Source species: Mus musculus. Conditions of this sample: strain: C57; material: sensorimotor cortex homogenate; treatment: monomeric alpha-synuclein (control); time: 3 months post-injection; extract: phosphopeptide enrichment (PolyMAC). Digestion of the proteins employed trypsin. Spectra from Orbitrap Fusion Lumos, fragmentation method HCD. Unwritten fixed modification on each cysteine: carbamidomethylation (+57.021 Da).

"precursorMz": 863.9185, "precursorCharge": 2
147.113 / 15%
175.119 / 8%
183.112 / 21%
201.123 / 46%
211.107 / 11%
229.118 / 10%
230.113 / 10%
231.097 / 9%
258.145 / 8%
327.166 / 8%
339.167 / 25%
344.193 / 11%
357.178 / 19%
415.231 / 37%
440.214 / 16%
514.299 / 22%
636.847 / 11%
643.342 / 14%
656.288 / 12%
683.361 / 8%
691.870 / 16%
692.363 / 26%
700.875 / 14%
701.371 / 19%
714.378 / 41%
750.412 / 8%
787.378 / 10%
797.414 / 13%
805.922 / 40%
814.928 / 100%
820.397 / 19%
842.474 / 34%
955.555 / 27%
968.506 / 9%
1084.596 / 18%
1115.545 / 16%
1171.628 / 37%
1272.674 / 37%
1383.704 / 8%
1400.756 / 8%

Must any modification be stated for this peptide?
Yes, the peptide has phosphorylation on S13.

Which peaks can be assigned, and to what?
y1 +K (147.11), b2 +EV (229.12), b3 +Q (357.18), b7 (787.38), b10 +KAE (1115.55), b12^2 +VA (643.34), y2-NH3 (258.15), y3-H3PO4 (344.19), y4-H3PO4 (415.23), y5-H3PO4 (514.30), y7-H3PO4 (714.38), y8-H3PO4 (842.47), y9-H3PO4 (955.56), y10-H3PO4 (1084.60), y11-H3PO4 (1171.63), y12-H3PO4 (1272.67), y12-H3PO4^2 (636.85), y13-H3PO4 (1400.76), y13-H3PO4^2 (700.88), y14-H3PO4^2 (750.41), b2-H2O (211.11), b3-H2O (339.17), b4-H2O (440.21), b6-H2O (656.29), b9-H2O (968.51), a2 (201.12), p-H3PO4^2 (814.93), int QT (230.11), y13-H3PO4^2 13C (701.37)

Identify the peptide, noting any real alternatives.
EVQTSELKAEVAS[+79.9663]QK
Match confidence: secure

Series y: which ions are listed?
y1.

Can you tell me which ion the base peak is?
The ion p-H3PO4^2 gives the peak at m/z 814.928; it corresponds to the whole peptide after loss of phosphoric acid.

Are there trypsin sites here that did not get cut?
Cleavage did not occur after K8; the total is 1.